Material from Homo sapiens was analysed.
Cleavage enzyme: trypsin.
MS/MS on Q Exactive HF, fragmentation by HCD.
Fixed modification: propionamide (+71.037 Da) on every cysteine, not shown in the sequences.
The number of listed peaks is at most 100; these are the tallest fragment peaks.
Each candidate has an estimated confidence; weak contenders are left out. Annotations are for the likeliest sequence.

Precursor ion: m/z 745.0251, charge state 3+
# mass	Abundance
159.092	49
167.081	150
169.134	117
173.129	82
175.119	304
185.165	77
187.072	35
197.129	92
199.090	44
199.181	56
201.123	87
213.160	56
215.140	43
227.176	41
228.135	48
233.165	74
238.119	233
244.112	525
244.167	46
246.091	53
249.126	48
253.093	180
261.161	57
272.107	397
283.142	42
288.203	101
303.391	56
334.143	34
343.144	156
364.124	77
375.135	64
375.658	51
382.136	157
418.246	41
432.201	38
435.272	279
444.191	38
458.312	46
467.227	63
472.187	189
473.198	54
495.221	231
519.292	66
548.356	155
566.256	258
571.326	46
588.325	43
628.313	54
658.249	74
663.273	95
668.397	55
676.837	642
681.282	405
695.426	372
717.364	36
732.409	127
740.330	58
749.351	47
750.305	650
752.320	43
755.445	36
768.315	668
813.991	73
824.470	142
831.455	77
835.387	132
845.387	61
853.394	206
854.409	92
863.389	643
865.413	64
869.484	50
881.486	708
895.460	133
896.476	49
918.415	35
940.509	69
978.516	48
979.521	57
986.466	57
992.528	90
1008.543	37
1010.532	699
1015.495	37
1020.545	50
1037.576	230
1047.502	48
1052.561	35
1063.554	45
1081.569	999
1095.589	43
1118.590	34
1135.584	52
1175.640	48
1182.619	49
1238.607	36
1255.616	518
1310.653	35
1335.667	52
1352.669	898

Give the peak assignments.
- 173.129: internal-SL-CO
- 175.119: y1
- 187.072: internal-AD
- 201.123: internal-SL
- 233.165: internal-FI-CO
- 244.112: internal-PC-CO
- 246.091: internal-CA
- 253.093: b2
- 261.161: internal-FI
- 272.107: internal-PC
- 288.203: y2
- 334.143: internal-GEF
- 343.144: internal-PCA
- 364.124: b3-H2O
- 375.135: internal-CAE
- 375.658: b7-H2O²⁺
- 382.136: b3
- 418.246: y3-NH3
- 432.201: b8-H2O²⁺
- 435.272: y3
- 467.227: a4
- 472.187: internal-PCAE
- 495.221: b4
- 548.356: y4
- 566.256: b5
- 628.313: y10²⁺
- 658.249: internal-PCAEGE
- 663.273: b6-H2O
- 676.837: y11²⁺
- 681.282: b6
- 695.426: y5
- 750.305: b7-H2O
- 768.315: b7
- 824.470: y6
- 863.389: b8-H2O
- 881.486: y7
- 992.528: y8-H2O
- 1010.532: y8
- 1063.554: y9-H2O
- 1081.569: y9
- 1255.616: y10
- 1352.669: y11

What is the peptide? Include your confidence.
HDELADSLPCAEGEFIFLR
Match probability: 99%

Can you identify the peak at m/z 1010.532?
The ion observed at m/z 1010.532 is y8. It represents the last 8 residues (EGEFIFLR), charge 1+.

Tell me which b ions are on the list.
b2, b3, b4, b5, b6 and b7.

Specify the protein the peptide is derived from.
5'-3' exoribonuclease 2 (XRN2, Q9H0D6), residues 287 to 305.